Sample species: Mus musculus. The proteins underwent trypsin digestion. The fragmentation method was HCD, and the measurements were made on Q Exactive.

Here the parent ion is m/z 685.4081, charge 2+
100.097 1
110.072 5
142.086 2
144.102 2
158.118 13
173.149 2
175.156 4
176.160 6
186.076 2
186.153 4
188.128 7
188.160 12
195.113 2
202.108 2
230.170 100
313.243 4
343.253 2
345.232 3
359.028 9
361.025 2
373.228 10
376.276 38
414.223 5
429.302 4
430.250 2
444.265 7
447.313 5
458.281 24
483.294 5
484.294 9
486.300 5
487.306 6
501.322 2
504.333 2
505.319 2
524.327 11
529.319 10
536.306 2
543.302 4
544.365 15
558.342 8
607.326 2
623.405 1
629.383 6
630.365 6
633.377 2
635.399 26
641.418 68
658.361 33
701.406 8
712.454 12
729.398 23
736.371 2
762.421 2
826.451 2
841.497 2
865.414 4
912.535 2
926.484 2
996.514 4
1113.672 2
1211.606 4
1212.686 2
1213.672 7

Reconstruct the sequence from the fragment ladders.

The precursor sits at m/z 685.4081 with charge 2+, so the neutral mass is 1368.802 Da.

y fragments, read from the C-terminus, starting with one water and one proton (19.018):
y1 376.276: +357.258 = K(+229.16)
y2 447.313: +71.037 = A
y3 544.365: +97.052 = P
y4 641.418: +97.053 = P
y5 712.454: +71.036 = A
y6 841.497: +129.043 = E
y7 912.535: +71.038 = A
Subtracting the last y ion from MH+: 457.27 = a gap, perhaps D + L/I, or E + V, or M + P, after taking off the terminal +229.16

b series from the N-terminal end, starting value H+ (1.007):
b? 458.281: +457.274 = a gap, perhaps D + L/I, or E + V, or M + P, after taking off the terminal +229.16
b? 529.319: +71.038 = A
b? 658.361: +129.042 = E
b? 729.398: +71.037 = A
b? 826.451: +97.053 = P
Subtract the last b ion from the whole peptide (MH+, less water): 525.35 = a gap that this step does not resolve

What the steps support is [457.274 Da]AEAPPAK(tmt); they leave the rest open.

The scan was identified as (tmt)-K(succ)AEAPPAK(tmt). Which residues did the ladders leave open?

(tmt)-K(succ) weighs 457.274, for the gap of 457.274.
Calculated mass 1368.802 Da; observed 1368.802 Da.

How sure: 0.90
Annotation: 230.170 is cleaved tag | 641.418 is y4 | 376.276 is y1 | 658.361 is b3 | 458.281 is b1 | 729.398 is b4 | 544.365 is y3 | 712.454 is y5 | 529.319 is b2 | 701.406 is a4 | 630.365 is a3 | 447.313 is y2 | 429.302 is y2-H2O | 841.497 is y6 | 912.535 is y7 | 195.113 is int PP | 501.322 is a2 | 826.451 is b5 | 623.405 is y4-H2O